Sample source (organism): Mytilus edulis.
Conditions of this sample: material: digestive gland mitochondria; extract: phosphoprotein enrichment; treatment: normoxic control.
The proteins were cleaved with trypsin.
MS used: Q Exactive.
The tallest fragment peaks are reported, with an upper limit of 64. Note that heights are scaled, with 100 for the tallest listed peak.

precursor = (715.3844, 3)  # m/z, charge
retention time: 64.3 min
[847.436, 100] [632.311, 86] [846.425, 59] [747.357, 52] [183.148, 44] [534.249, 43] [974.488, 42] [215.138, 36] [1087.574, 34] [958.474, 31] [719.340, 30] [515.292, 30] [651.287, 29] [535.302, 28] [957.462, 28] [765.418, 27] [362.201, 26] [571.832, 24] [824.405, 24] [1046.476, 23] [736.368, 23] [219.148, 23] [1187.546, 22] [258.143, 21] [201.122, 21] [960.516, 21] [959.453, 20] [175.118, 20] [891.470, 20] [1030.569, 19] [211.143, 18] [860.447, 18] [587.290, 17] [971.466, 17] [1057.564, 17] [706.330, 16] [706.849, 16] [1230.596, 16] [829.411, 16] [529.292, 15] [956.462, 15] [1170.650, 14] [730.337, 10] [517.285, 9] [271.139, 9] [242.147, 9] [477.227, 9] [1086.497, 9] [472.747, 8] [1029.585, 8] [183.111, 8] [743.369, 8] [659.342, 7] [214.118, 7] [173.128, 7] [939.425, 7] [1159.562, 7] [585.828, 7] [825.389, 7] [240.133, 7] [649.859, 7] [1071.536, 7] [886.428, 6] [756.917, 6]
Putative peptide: VFNRN[Deamidated]SKPIIQVNVGDSQK (prob. 95%)
Chemical formula: C93H154N28O30 | Calculated mass: 2143.1386 Da | Precursor error: -3.4 ppm | Matched intensity: 55% | Bond coverage: 12 of 18 | Residues the ladder does not order: V1-R4, N13-V14, S17-K19
What each peak is: internal PI-CO = 183.148; internal PI = 211.143; internal VN = 214.118; a2 = 219.148; internal IQ = 242.147; y2-NH3 = 258.143; internal NVG = 271.139; y3 = 362.201; b8^2 = 472.747; y4 = 477.227; b4 = 517.285; b9^2 = 529.292; y5 = 534.249; b10^2 = 585.828; b5 = 632.311; b11^2 = 649.859; b6 = 719.340; y7-NH3 = 730.337; y7 = 747.357; y14^2 = 756.917; y8 = 846.425; b7 = 847.436; y9-H2O = 956.462; y9-NH3 = 957.462; y9 = 974.488; b9 = 1057.564; y10 = 1087.574; b10 = 1170.650